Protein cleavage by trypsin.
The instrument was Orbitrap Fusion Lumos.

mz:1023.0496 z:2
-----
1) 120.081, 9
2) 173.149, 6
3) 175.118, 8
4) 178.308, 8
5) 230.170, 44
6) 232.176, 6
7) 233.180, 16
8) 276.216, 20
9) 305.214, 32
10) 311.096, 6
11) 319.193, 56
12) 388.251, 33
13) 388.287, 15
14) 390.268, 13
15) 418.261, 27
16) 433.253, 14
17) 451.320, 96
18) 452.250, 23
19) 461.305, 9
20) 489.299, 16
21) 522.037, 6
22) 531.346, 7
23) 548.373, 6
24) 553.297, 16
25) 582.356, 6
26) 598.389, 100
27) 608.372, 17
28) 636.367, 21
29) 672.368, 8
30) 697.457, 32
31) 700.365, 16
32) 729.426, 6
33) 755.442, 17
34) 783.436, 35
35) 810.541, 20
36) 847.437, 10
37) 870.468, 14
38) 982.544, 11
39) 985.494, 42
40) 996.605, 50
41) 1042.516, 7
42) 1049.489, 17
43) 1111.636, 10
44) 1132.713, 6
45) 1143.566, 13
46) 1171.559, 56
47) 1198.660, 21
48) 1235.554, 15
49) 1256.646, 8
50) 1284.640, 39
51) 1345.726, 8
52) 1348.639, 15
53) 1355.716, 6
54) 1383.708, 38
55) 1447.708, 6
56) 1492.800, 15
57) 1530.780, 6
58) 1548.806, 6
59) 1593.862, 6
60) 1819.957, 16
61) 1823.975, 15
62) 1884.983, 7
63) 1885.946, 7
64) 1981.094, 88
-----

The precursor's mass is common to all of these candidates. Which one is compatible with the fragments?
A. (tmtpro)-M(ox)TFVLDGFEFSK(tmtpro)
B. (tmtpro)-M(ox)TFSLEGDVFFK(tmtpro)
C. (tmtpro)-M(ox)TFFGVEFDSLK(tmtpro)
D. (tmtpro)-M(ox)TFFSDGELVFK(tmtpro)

D ((tmtpro)-M(ox)TFFSDGELVFK(tmtpro)).

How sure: high, 99%
Explained peaks: 598.389 -> y2; 451.320 -> y1; 1171.559 -> b8-CH4SO; 996.605 -> y6; 985.494 -> b6-CH4SO; 1284.640 -> b9-CH4SO; 1383.708 -> b10-CH4SO; 783.436 -> b4-CH4SO; 305.214 -> whole tag; 697.457 -> y3; 452.250 -> b1; 1198.660 -> y8; 636.367 -> b3-CH4SO; 810.541 -> y4; 1049.489 -> b6; 553.297 -> b2; 489.299 -> b2-CH4SO; 700.365 -> b3; 1348.639 -> b9; 1235.554 -> b8; 1492.800 -> y10; 870.468 -> b5-CH4SO; 847.437 -> b4; 1111.636 -> y7; 120.081 -> F immonium; 1345.726 -> y9; 672.368 -> a3; 1042.516 -> b7-CH4SO; 1530.780 -> b11-CH4SO; 1447.708 -> b10